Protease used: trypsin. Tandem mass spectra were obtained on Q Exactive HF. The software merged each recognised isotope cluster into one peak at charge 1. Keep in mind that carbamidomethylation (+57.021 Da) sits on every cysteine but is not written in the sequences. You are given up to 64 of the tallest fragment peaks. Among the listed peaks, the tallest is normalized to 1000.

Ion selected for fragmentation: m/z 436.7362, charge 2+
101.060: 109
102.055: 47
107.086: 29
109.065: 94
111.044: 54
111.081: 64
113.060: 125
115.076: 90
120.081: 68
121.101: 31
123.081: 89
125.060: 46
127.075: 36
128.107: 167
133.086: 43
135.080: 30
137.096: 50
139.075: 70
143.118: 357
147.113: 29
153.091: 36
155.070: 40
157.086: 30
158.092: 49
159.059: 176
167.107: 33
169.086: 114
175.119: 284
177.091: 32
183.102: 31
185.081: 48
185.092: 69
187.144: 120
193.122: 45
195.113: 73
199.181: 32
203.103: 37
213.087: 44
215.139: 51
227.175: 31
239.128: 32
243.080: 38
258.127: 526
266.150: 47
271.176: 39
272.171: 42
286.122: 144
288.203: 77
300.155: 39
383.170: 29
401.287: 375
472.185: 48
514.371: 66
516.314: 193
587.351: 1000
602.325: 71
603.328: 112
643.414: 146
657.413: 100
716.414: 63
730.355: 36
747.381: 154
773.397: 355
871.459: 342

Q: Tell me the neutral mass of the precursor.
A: 871.458 Da, found by subtracting 1.00728 from the m/z and multiplying the difference by 2.

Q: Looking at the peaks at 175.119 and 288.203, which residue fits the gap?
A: Spacing 113.084 -> leucine or isoleucine (L/I), residue mass 113.084.

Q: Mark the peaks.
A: 158.092 = y1-NH3, 175.119 = y1, 199.181 = LI-CO internal, 227.175 = LI internal, 258.127 = a2, 271.176 = y2-NH3, 286.122 = b2, 288.203 = y2, 300.155 = ADL internal, 401.287 = y3, 472.185 = b4, 516.314 = y4, 587.351 = y5, 730.355 = y6-NH3, 747.381 = y6

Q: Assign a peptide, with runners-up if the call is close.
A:
- (+26.02)-VCADLIR | high, 90%

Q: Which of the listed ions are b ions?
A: b2 and b4.

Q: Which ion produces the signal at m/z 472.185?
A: The peak at m/z 472.185 comes from b4, that is, the first 4 residues (VCAD), charge 1+.

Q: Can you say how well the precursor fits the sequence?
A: The computed m/z is 436.7366; the error is therefore -0.8 ppm.